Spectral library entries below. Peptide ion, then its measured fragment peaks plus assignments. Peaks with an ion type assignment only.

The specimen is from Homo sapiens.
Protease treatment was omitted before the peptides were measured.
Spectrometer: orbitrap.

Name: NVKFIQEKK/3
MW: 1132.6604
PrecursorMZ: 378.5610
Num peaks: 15
84.045 19 imm(E-H2O)
84.081 65 imm(K-NH3)
86.097 62 imm(L/I)
101.072 15 imm(Q)
120.081 16 imm(F)
129.103 100 y1-H2O
130.087 13 y1-NH3
147.114 19 y1
186.124 36 a2
275.208 15 y2
532.306 14 y4
645.388 14 y5
792.463 39 y6
920.558 79 y7
1019.625 26 y8
Estimated confidence: high, 99%

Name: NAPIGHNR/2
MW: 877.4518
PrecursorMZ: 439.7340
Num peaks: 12
70.066 25 imm(P)
86.097 4 imm(L/I)
87.056 4 a1
110.072 6 imm(H)
158.093 24 a2
171.114 6 IG internal
175.119 7 y1
183.150 15 PI-CO internal
211.144 4 PI internal
483.243 39 y4
596.330 16 y5
693.379 100 y6
Estimated confidence: fairly high, 95%